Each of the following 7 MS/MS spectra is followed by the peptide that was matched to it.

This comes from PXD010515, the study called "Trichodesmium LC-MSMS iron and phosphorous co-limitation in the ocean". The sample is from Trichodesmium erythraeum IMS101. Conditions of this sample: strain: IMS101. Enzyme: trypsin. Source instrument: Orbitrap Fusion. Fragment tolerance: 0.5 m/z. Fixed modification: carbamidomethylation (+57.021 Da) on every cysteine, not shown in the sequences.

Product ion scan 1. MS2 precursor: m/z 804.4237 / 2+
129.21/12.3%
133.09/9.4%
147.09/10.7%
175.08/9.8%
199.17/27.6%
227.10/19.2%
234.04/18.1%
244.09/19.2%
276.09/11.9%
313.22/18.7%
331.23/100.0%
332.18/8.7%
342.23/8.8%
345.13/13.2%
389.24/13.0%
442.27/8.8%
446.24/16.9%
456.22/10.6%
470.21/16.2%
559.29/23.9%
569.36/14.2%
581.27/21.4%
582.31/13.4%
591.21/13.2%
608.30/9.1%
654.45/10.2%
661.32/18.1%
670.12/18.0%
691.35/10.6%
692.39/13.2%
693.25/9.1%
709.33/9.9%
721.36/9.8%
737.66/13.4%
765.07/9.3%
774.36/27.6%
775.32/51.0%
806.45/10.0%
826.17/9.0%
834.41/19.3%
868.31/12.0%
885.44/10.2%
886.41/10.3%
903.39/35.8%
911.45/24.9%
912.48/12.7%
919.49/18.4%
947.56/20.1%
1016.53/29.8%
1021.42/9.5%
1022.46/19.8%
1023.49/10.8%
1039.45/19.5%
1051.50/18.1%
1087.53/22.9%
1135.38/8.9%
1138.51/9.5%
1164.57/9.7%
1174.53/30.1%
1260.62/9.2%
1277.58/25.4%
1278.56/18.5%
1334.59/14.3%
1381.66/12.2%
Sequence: LLDQVQHLTNDPSK (prob. 99%)
Protein: Uncharacterized protein (Tery_2426, Q112D1) | Location: 27-40 | Observed mass: 1606.833 Da
Peak labels: {"147.09": "y1", "199.17": "a2", "227.10": "b2", "234.04": "y2", "331.23": "y3", "342.23": "b3", "442.27": "a4", "446.24": "y4", "456.22": "y8^2", "470.21": "b4", "569.36": "b5", "661.32": "y6", "691.35": "y12^2", "774.36": "y7", "806.45": "a7", "834.41": "b7", "911.45": "y8", "912.48": "y8+i", "919.49": "a8", "947.56": "b8", "1022.46": "y9-17", "1023.49": "y9-17+i", "1039.45": "y9", "1138.51": "y10", "1260.62": "b11-17", "1277.58": "b11", "1278.56": "b11+i", "1381.66": "y12"}

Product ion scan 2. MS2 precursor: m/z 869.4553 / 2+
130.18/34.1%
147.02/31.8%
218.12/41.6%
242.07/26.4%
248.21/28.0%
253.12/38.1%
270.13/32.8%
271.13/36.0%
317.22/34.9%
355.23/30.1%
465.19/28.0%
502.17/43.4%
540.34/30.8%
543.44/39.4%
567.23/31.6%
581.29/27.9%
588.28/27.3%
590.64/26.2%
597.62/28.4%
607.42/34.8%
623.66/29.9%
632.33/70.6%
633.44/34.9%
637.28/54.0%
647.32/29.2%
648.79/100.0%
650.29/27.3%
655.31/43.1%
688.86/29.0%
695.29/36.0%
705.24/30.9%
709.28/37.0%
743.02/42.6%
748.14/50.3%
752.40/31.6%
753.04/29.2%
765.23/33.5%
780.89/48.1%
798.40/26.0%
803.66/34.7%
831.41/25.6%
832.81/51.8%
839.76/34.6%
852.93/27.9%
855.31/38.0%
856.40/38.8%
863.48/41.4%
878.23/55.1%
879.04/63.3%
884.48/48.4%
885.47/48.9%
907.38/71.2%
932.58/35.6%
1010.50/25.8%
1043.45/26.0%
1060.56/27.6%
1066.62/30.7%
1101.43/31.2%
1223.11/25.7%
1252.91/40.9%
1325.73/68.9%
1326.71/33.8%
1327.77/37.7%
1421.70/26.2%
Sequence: GAGLGANHQTGWTGLVAK (prob. 90%)
Protein: Uncharacterized protein (Tery_1943, Q113X7) | Location: 862-879 | Observed mass: 1736.896 Da
Peak labels: {"147.02": "y1", "218.12": "y2", "317.22": "y3", "588.28": "y6", "647.32": "y12-18^2", "650.29": "a8", "831.41": "y8", "907.38": "b10", "932.58": "y9", "1043.45": "y10-17", "1060.56": "y10", "1421.70": "b15"}

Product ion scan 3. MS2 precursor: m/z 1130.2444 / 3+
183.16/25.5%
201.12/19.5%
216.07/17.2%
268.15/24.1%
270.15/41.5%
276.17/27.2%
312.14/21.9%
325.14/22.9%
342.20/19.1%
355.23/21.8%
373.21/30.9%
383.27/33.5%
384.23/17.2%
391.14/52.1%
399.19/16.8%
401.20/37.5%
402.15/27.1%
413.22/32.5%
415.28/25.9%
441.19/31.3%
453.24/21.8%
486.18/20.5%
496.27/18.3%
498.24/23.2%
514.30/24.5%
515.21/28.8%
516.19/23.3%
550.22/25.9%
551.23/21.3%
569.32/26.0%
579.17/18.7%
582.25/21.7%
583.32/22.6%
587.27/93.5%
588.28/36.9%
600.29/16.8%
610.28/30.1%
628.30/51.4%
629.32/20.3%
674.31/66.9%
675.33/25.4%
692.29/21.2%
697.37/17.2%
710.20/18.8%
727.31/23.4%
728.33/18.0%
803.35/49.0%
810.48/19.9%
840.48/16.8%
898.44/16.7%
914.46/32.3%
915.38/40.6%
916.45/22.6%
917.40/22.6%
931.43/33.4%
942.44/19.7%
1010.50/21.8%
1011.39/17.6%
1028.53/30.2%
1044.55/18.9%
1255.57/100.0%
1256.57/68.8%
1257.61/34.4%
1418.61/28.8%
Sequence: LSSLISQADLLVNTTPIGM(ox)YPNIQESPVDEK (prob. 99%)
Protein: Shikimate dehydrogenase (NADP(+)) (aroE, Q113A7) | Location: 197-227 | Observed mass: 3387.711 Da
Peak labels: {"183.16": "b2-18", "201.12": "b2", "270.15": "b3-18", "276.17": "y2", "373.21": "a4 or y3-18", "383.27": "b4-18", "391.14": "y3", "401.20": "b4", "496.27": "b5-18", "514.30": "b5", "569.32": "y5-18", "583.32": "b6-18", "587.27": "y5", "588.28": "y5+i", "628.30": "y11^2", "674.31": "y6", "675.33": "y6+i", "803.35": "y7", "898.44": "b9-17", "915.38": "b9", "916.45": "b9+i", "917.40": "y16^2", "931.43": "y8", "1010.50": "b10-18", "1011.39": "b10-18+i", "1028.53": "b10", "1044.55": "y9", "1255.57": "y11", "1256.57": "y11+i", "1418.61": "y12"}

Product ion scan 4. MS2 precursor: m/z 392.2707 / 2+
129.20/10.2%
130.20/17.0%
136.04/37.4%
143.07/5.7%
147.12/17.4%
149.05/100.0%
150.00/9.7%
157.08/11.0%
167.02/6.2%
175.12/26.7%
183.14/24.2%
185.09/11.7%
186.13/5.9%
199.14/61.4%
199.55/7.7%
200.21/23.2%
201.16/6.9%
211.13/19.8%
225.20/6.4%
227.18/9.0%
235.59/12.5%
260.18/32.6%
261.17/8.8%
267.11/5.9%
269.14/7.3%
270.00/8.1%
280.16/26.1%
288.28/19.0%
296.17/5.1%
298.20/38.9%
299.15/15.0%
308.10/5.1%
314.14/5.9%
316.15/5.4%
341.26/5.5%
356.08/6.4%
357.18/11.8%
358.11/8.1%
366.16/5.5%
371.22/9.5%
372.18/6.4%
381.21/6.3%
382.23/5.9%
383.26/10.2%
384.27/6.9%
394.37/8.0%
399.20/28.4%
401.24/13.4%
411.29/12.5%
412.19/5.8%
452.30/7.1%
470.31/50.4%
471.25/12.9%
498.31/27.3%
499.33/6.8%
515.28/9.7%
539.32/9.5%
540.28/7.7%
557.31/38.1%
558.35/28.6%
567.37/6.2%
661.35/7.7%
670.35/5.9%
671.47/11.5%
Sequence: LISPILK (prob. 99%)
Protein: Glyoxalase-like domain-containing protein (Tery_3671, Q10YE2) | Location: 170-176 | Observed mass: 782.527 Da
Peak labels: {"147.12": "y1", "199.14": "a2", "227.18": "b2", "260.18": "y2", "296.17": "b3-18", "314.14": "b3", "411.29": "b4", "452.30": "y4-18", "470.31": "y4", "471.25": "y4+i", "539.32": "y5-18", "557.31": "y5", "670.35": "y6"}

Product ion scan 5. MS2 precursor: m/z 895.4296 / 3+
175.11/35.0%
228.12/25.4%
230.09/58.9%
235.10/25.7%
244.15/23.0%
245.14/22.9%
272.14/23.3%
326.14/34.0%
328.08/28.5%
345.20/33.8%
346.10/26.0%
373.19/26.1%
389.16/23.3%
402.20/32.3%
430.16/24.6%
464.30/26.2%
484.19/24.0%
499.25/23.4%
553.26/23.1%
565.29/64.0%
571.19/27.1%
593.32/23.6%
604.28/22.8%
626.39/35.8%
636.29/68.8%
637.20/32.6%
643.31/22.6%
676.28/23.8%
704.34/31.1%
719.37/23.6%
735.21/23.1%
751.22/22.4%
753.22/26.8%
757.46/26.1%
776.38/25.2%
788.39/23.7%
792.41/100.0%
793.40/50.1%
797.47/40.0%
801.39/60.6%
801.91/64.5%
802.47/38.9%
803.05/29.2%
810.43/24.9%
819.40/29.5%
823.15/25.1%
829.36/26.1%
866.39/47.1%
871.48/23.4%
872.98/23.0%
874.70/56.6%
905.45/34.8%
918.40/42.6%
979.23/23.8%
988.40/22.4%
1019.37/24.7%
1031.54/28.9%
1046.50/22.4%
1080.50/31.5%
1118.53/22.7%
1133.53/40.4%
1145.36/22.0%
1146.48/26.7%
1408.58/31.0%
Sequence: TQTDFPIDWAM(ox)TQNNLGVAYINR (prob. 99%)
Protein: TPR repeat (Tery_2481, Q111Y5) | Observed mass: 2683.267 Da
Peak labels: {"175.11": "y1", "230.09": "b2", "272.14": "y2-17", "402.20": "y3", "565.29": "y4", "593.32": "b5", "636.29": "y5", "637.20": "y5+i", "776.38": "b13^2", "792.41": "y7", "793.40": "y7+i", "905.45": "y8", "918.40": "b8", "1046.50": "y18^2", "1133.53": "y10"}

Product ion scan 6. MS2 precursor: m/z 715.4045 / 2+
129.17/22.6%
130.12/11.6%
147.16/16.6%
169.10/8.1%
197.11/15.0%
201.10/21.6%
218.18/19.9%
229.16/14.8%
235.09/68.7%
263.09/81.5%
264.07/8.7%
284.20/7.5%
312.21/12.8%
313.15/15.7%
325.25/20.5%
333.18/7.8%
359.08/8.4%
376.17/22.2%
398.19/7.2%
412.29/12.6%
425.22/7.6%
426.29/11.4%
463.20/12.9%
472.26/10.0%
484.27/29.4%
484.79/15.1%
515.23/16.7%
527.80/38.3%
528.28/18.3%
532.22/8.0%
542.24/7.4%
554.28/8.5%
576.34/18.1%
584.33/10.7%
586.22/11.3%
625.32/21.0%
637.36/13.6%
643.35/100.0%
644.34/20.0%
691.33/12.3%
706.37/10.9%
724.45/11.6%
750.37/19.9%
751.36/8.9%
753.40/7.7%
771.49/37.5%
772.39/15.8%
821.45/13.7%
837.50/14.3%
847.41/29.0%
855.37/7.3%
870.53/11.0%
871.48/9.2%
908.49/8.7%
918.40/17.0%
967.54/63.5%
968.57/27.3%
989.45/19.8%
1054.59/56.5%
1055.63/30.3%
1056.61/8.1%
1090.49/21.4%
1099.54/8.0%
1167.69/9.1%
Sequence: DFISPVKPNTIAK (prob. 99%)
Protein: Threonine synthase (Tery_4348, Q10WN4) | Location: 300-312 | Observed mass: 1428.794 Da
Peak labels: {"129.17": "y1-18", "147.16": "y1", "201.10": "y2-17", "218.18": "y2", "235.09": "a2", "263.09": "b2", "313.15": "y3-18 or y6-18^2", "376.17": "b3", "463.20": "b4", "484.27": "y9^2", "527.80": "y10^2", "532.22": "a5", "542.24": "b5-18", "584.33": "y11^2", "625.32": "y6-18", "643.35": "y6", "644.34": "y6+i", "706.37": "parent-18^2", "753.40": "y7-18", "771.49": "y7", "772.39": "y7+i", "870.53": "y8", "967.54": "y9", "968.57": "y9+i", "1054.59": "y10", "1055.63": "y10+i", "1099.54": "b10", "1167.69": "y11"}

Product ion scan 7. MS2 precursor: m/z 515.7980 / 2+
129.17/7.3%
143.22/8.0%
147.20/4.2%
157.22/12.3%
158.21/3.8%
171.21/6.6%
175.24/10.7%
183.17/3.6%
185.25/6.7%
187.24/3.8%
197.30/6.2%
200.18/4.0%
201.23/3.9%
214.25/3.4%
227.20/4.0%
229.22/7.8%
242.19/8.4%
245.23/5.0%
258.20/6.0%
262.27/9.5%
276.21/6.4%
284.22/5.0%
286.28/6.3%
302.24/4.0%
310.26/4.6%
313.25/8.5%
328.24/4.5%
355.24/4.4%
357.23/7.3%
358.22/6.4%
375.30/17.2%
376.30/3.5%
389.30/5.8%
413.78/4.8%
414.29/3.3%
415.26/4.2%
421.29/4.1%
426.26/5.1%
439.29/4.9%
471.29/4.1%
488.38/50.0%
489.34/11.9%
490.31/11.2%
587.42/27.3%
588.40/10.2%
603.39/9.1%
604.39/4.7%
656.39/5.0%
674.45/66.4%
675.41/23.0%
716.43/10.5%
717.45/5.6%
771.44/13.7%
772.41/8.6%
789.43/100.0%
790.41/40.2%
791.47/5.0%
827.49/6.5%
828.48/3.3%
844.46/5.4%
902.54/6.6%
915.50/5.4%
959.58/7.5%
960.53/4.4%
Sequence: AGLDSVILSR (prob. 99%)
Protein: peptidylprolyl isomerase (Tery_3559, Q10YN0) | Location: 123-132 | Observed mass: 1029.581 Da
Peak labels: {"129.17": "b2", "157.22": "y1-18", "175.24": "y1", "214.25": "a3", "242.19": "b3", "245.23": "y2-17", "262.27": "y2", "375.30": "y3", "376.30": "y3+i", "426.26": "b5-18", "488.38": "y4", "489.34": "y4+i", "587.42": "y5", "588.40": "y5+i", "656.39": "b7", "674.45": "y6", "675.41": "y6+i", "771.44": "y7-18", "772.41": "y7-18+i", "789.43": "y7", "790.41": "y7+i", "902.54": "y8", "959.58": "y9", "960.53": "y9+i"}